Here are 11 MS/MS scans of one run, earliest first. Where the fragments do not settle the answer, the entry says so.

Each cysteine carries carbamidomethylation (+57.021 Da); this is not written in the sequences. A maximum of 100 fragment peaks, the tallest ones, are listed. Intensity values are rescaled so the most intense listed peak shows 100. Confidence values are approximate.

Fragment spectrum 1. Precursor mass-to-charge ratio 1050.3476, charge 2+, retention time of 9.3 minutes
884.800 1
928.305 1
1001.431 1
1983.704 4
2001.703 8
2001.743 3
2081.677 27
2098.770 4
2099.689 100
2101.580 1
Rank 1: EGEET(+79.97)EGS(+79.97)EEDDKENDK [0.60]
Assigned peaks: {"b16-98(2+)": 928.305, "prec": 2099.689}

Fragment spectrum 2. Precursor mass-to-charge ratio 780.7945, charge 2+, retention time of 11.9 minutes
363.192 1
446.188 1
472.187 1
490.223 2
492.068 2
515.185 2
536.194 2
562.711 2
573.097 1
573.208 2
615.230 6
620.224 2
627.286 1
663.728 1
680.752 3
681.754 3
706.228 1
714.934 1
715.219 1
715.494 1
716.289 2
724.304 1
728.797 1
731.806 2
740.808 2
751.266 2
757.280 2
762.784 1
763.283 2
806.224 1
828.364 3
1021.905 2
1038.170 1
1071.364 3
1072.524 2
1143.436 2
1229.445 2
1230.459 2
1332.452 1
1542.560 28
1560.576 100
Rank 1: EAMSAY(+79.97)NSHEEGR [0.90]
Calculated mass: 1559.5712 Da | Source protein: Glycogen debranching enzyme (AGL, P35573) | Species: Homo sapiens
Assigned peaks: {"b5-18": 472.187, "y4": 490.223, "b9(2+)": 536.194, "y9-18(2+)": 562.711, "y10(2+)": 615.230, "y5": 627.286, "y11(2+)": 680.752, "b6-18": 715.219, "prec-98(2+)": 731.806, "y7": 828.364, "b9": 1071.364, "y10": 1229.445, "y10 isotope": 1230.459, "prec": 1560.576}

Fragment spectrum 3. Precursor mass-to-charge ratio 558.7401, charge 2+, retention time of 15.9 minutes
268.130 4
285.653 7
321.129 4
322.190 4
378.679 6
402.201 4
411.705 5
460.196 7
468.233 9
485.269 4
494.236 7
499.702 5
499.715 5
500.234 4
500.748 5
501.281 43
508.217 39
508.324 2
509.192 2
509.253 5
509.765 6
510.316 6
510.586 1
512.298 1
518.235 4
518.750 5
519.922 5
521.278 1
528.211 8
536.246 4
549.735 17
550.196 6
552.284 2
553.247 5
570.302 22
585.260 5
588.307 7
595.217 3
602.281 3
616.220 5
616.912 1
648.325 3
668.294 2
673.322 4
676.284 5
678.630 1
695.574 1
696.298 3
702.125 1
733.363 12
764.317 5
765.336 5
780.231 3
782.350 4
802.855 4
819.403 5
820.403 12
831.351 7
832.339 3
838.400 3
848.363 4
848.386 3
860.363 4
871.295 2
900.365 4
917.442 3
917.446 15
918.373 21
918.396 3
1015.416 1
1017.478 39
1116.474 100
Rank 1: TPSYS(+79.97)PTQR [0.98]
Calculated mass: 1115.4649 Da | Source protein: Histone-lysine N-methyltransferase 2A (KMT2A, Q03164) | Species: Homo sapiens
Assigned peaks: {"b3-18": 268.130, "y5-98(2+)": 285.653, "y8-17(2+)": 499.702, "y4": 501.281, "y8(2+)": 508.217, "prec-18(2+)": 549.735, "y5-98": 570.302, "y6-98": 733.363, "y7-98": 820.403, "y6": 831.351, "y7-18": 900.365, "y8-98": 917.446, "y7": 918.373, "y8": 1015.416, "prec": 1116.474}

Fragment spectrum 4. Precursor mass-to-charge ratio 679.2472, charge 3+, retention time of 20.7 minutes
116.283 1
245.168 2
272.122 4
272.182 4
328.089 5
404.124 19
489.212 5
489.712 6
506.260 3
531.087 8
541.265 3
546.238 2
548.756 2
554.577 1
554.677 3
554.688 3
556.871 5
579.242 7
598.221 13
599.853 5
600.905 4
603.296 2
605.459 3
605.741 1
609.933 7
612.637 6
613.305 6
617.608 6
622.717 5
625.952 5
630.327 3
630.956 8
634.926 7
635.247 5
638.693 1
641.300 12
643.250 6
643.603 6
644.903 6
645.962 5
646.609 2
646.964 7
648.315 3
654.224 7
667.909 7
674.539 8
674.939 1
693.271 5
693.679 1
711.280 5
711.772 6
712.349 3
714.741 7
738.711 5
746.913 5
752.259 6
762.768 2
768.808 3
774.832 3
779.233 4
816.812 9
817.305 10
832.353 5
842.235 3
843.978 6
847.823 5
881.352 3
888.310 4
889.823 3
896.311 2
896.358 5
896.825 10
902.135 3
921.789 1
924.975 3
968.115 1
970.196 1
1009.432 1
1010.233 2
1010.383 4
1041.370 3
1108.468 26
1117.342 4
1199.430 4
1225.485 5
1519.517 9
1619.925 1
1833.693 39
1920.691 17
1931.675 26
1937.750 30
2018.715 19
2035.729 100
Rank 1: NECIS(+79.97)EDMGDEDKEER [0.90]
Calculated mass: 2034.7184 Da | Source protein: BRCA1-A complex subunit RAP80 (UIMC1, Q96RL1) | Species: Homo sapiens
Assigned peaks: {"b3": 404.124, "y8(2+)": 489.212, "y8(2+) isotope": 489.712, "y14(3+)": 598.221, "y12-98(2+)": 711.280, "y13(2+)": 816.812, "y14-98(2+)": 847.823, "y14-17(2+)": 888.310, "y14(2+)": 896.825, "y9": 1108.468, "y12": 1519.517, "prec": 2035.729}

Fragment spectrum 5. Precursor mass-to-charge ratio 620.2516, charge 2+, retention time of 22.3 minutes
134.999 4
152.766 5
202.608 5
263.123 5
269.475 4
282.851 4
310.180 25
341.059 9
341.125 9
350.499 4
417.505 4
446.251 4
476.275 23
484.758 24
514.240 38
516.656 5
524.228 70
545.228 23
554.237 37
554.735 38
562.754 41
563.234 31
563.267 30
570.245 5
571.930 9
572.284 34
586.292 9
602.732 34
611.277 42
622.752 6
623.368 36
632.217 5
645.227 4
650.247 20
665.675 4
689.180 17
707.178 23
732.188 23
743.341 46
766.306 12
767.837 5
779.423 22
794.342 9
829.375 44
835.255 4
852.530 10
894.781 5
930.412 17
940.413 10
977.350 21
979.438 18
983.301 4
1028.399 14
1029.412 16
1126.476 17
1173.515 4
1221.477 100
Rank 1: NPTS(+79.97)SSEFYK [0.45]; else NPTSS(+79.97)SEFYK [0.30]; else NPTSSS(+79.97)EFYK [0.15]
Source protein: Angiomotin (AMOT, Q4VCS5) | Species: Homo sapiens
Assigned peaks (top candidate): {"y2": 310.180, "y9-98(2+)": 514.240, "y9(2+)": 563.234, "y4": 586.292, "y7-98": 829.375, "y8-98": 930.412, "y8": 1028.399}

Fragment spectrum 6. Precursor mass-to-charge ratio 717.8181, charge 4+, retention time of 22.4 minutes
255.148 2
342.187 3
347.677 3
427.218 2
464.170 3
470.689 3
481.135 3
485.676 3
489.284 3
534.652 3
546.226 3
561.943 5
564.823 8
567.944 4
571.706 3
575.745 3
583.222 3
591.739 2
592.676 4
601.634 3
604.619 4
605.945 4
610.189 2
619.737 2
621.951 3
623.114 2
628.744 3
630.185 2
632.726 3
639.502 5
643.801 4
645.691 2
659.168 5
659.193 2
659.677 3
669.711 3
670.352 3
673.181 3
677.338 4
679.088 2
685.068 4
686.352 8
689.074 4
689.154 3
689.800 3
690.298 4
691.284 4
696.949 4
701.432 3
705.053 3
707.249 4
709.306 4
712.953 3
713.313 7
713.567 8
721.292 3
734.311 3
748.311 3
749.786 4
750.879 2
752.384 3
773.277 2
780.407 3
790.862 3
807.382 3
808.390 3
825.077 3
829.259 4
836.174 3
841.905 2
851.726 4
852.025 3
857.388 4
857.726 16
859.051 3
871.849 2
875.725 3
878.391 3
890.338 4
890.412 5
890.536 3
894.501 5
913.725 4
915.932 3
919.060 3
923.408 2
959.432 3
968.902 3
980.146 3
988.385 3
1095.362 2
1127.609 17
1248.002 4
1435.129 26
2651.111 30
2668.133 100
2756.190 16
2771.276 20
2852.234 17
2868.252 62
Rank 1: LSPERSSDSES(+79.97)NENEPHLPHGVSQR [0.90]
Calculated mass: 2867.2472 Da | Source protein: Zinc phosphodiesterase ELAC protein 2 (ELAC2, Q9BQ52) | Species: Homo sapiens
Assigned peaks: {"y6(2+)": 342.187, "b4": 427.218, "y4": 489.284, "b11-17(2+)": 619.737, "b6": 670.352, "y12-17(2+)": 677.338, "b18(3+)": 696.949, "prec-18(4+)": 713.313, "prec-17(4+)": 713.567, "b13(2+)": 749.786, "y7": 780.407, "y14(2+)": 807.382, "y15-98(2+)": 841.905, "y24(3+)": 919.060, "b9": 959.432, "b17(2+)": 988.385, "y10": 1127.609, "y23-17": 2651.111, "y23": 2668.133, "prec": 2868.252}

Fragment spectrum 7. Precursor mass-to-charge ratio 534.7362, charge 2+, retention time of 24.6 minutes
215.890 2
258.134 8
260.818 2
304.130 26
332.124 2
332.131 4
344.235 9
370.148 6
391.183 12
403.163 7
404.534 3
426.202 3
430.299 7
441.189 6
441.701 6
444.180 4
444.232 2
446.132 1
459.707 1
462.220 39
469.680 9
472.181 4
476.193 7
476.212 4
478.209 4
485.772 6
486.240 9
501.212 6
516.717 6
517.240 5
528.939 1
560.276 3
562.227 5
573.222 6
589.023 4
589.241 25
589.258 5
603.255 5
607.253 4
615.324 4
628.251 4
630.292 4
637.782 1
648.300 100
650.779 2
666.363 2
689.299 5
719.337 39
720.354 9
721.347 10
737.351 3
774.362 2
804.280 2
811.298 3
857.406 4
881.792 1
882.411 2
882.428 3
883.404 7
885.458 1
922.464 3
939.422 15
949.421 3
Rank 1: EGYAWAEDK [0.99]
Calculated mass: 1067.4560 Da | Source protein: RNA-splicing ligase RtcB homolog (RTCB, Q9Y3I0) | Species: Homo sapiens
Assigned peaks: {"b3-18": 332.124, "y3": 391.183, "b4-18": 403.163, "y7(2+)": 441.701, "y4": 462.220, "int(GYAW)": 478.209, "b5-18": 589.241, "b5": 607.253, "y5-18": 630.292, "y5": 648.300, "y6": 719.337, "y8": 939.422}

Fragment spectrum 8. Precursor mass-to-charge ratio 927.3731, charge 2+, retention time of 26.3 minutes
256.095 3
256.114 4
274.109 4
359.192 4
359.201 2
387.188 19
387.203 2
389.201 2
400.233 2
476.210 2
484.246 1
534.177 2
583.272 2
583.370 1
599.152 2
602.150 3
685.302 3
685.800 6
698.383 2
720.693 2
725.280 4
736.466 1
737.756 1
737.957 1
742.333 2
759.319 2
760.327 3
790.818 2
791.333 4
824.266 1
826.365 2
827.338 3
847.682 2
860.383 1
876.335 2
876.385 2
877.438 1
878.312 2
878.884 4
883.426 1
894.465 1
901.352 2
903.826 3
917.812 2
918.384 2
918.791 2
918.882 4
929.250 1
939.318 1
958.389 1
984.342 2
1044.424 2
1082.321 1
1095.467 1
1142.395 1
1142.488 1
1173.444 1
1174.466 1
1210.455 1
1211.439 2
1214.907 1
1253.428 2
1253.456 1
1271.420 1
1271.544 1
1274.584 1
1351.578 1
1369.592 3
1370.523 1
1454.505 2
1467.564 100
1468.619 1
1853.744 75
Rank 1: DSAIPVES(+79.97)DTDDEGAPR [0.95]
Calculated mass: 1852.7364 Da | Source protein: 60S ribosomal export protein NMD3 (NMD3, Q96D46) | Species: Homo sapiens
Assigned peaks: {"b3-18": 256.095, "a4": 359.192, "b4": 387.188, "y4": 400.233, "b5": 484.246, "y13-98(2+)": 685.302, "y13-18(2+)": 725.280, "y7": 759.319, "y14(2+)": 790.818, "y8": 860.383, "prec-18(2+)": 918.384, "prec-18(2+) isotope": 918.882, "y9-17": 958.389, "y10-98": 1044.424, "y10": 1142.395, "y11-98": 1173.444, "b11": 1210.455, "y11-18": 1253.428, "y11": 1271.420, "y13-98": 1369.592, "y12": 1370.523, "b13": 1454.505, "y13": 1467.564, "prec": 1853.744}

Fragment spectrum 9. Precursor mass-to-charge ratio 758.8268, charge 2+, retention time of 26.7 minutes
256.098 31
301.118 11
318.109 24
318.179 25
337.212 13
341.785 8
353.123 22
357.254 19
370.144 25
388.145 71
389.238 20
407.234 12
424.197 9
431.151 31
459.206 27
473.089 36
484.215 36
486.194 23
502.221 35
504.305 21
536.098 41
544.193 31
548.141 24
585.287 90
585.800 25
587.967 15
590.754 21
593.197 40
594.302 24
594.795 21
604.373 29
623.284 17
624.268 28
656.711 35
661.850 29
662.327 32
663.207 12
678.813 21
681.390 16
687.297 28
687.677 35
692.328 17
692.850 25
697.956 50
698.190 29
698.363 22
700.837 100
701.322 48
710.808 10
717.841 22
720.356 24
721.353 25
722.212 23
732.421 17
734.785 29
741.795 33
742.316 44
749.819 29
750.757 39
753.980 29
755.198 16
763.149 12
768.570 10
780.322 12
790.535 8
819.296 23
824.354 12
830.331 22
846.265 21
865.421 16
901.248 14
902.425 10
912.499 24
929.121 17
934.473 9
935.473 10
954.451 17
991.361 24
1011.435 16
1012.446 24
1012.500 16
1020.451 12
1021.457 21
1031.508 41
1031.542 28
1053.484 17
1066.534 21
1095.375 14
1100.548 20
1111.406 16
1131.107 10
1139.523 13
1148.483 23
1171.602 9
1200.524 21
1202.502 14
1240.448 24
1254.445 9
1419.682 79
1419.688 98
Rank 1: SGSSS(+79.97)PDSEITELK [0.60]; else SGSS(+79.97)SPDSEITELK [0.20]
Assigned peaks (top candidate): {"b4-18": 301.118, "b5-98": 388.145, "y3": 389.238, "y10-18(2+)": 590.754, "y11-98(2+)": 594.302, "b7": 698.190, "y6": 732.421, "prec-18(2+)": 749.819, "y8": 934.473, "y8 isotope": 935.473, "y9": 1031.542, "y10-98": 1100.548}

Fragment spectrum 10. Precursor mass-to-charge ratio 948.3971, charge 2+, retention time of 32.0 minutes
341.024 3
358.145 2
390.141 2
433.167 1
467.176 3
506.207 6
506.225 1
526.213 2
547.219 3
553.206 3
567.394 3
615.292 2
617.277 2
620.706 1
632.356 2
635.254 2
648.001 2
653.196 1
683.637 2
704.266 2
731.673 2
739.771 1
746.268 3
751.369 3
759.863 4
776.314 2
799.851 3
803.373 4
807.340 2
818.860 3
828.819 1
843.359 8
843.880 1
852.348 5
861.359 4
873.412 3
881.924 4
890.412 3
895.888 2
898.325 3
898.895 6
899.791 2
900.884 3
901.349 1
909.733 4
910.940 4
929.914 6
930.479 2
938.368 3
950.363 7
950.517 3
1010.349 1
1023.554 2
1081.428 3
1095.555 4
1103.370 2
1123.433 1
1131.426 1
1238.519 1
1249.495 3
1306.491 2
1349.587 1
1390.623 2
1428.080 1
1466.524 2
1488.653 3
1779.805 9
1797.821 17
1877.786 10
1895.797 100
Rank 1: SSSGGGGGLLLHAS(+79.97)EPESSS [0.99]
Calculated mass: 1894.7946 Da | Source protein: Homeobox protein Nkx-6.1 (NKX6-1, P78426) | Species: Homo sapiens
Assigned peaks: {"b6": 433.167, "y5": 506.207, "b8": 547.219, "y10-18(2+)": 553.206, "y6": 635.254, "y7-98": 704.266, "b17-98(2+)": 759.863, "b17-18(2+)": 799.851, "b18-98(2+)": 803.373, "b18-18(2+)": 843.359, "y18(2+)": 861.359, "b19(2+)": 895.888, "y9": 1010.349, "y10": 1123.433, "y12": 1349.587, "b15": 1390.623, "prec": 1895.797}

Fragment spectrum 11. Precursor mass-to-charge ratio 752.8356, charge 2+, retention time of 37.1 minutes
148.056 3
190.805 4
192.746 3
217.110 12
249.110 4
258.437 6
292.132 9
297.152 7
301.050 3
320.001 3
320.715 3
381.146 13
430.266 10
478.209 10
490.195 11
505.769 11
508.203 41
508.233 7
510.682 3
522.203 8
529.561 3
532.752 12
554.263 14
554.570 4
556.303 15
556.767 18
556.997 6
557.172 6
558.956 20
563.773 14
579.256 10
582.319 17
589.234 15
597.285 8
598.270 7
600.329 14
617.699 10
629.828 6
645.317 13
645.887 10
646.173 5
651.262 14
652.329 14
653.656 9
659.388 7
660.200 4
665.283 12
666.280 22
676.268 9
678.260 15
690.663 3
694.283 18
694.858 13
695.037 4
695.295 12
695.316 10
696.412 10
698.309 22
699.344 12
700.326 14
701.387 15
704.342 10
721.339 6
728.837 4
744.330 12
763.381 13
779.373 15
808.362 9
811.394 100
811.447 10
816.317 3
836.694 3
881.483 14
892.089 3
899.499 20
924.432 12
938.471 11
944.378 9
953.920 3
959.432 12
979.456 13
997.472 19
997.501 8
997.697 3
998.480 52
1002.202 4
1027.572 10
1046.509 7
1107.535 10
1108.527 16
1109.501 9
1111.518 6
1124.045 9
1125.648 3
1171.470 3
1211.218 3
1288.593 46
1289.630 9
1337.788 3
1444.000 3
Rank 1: SEYQWITS(+79.97)PSVK [0.85]; else SEYQWIT(+79.97)SPSVK [0.10]
Calculated mass: 1503.6647 Da | Source protein: Centrosomal protein of 78 kDa (CEP78, Q5JTW2) | Species: Homo sapiens
Assigned peaks (top candidate): {"y4": 430.266, "int(YQW)": 478.209, "b4-18": 490.195, "b4": 508.203, "y9-18(2+)": 554.263, "y5-18": 579.256, "y6-98": 600.329, "b5-18": 676.268, "b5": 694.283, "y6": 698.309, "prec-17(2+)": 744.330, "y7": 811.394, "y8-98": 899.499, "y8-18": 979.456, "y8": 997.472, "y10": 1288.593}

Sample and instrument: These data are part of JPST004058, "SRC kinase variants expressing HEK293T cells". The sample was sourced from Homo sapiens. Sample conditions: strain: HEK293T; material: cell lysate; extract: TiO2 phosphopeptide enrichment. The protease used was trypsin.